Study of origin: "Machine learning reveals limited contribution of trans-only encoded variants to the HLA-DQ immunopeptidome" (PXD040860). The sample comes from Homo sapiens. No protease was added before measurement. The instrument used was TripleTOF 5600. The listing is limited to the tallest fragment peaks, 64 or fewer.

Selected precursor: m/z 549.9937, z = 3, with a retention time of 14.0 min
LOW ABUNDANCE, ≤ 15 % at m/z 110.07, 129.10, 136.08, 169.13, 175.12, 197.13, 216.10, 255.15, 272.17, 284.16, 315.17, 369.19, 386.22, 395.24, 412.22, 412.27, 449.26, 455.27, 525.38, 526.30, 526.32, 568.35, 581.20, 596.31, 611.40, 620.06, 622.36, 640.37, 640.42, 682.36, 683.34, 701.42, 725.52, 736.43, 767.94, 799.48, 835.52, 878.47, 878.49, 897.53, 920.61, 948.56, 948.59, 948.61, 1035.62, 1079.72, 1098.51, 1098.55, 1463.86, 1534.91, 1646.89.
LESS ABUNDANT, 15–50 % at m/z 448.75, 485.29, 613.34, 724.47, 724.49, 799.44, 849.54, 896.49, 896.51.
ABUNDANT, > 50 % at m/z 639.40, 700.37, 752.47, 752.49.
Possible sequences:
1. IAARLNIPVSQVNPR 0.99
Theoretical neutral mass: 1646.9580 Da; Precursor mass error: +0.8 ppm; Explained intensity: 63%; Bonds covered: 12 of 14; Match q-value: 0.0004; Residues whose order the peaks leave open: A3-R4, L5-N6
Matched peaks: 169.13 is int(PV-CO); 175.12 is y1; 197.13 is int(PV); 216.10 is int(SQ); 255.15 is y2-NH3; 272.17 is y2; 284.16 is int(PVS); 315.17 is int(VSQ); 369.19 is y3-NH3; 386.22 is y3; 395.24 is b4-NH3; 412.22 is int(PVSQ); 412.27 is b4; 448.75 is y8 2+; 455.27 is int(ARLN); 485.29 is y4; 596.31 is y5-NH3; 613.34 is y5; 622.36 is b6-NH3; 639.40 is b6; 682.36 is y6-H2O; 683.34 is y6-NH3; 700.37 is y6; 752.47 is b7; 767.94 is y14 2+; 799.44 is y7; 849.54 is b8; 878.49 is y8-H2O; 896.49 is y8; 920.61 is a9; 948.59 is b9; 1035.62 is b10; 1463.86 is y13; 1534.91 is y14